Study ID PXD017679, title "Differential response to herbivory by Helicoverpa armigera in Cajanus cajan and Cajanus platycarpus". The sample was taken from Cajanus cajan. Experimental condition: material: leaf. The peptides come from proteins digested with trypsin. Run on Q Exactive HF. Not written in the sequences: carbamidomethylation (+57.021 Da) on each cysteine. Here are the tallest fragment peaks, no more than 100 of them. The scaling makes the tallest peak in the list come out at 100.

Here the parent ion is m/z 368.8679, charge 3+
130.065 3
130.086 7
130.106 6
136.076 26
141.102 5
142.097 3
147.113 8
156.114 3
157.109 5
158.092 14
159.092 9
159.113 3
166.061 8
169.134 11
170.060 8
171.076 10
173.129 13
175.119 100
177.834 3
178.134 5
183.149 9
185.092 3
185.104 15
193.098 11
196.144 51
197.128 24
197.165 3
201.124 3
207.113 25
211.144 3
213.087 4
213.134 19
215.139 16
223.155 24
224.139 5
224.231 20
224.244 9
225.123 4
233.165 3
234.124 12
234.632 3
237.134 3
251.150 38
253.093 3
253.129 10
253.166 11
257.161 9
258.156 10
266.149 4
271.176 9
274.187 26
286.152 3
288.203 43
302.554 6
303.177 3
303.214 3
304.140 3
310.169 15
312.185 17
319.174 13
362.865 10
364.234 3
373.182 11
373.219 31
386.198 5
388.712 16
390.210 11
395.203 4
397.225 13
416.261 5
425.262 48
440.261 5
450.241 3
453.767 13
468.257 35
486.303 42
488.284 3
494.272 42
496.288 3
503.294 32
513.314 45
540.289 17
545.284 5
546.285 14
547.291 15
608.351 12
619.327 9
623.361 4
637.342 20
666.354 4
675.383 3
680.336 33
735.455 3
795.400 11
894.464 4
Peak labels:
y1 175.119
y2 288.203
y3 425.262
y3++ 213.134
y4 540.289
y5 637.342
y5++ 319.174
y6++ 397.225
y7++ 453.767
b4 468.257
b4++ 234.632
b6 680.336
y1-H2O 157.109
y1-NH3 158.092
y2-NH3 271.176
y5-H2O 619.327
y5-H2O++ 310.169
y6-NH3++ 388.712
a2 171.076
a4 440.261
precursor-H2O+++ 362.865
ID: [Gln->pyro-Glu]-QSLRPDHIR (prob. 99%)
Modified residues: cyclisation to pyroglutamate on the N-terminus | Elemental formula: C47H77N17O14 | Intensity explained: 35% | From protein: RNA helicase (KK1_013809, A0A151SUG8) | Protein positions: 176-184 | Measured neutral mass: 1103.582 Da | Order not shown by the fragments: Q1-S2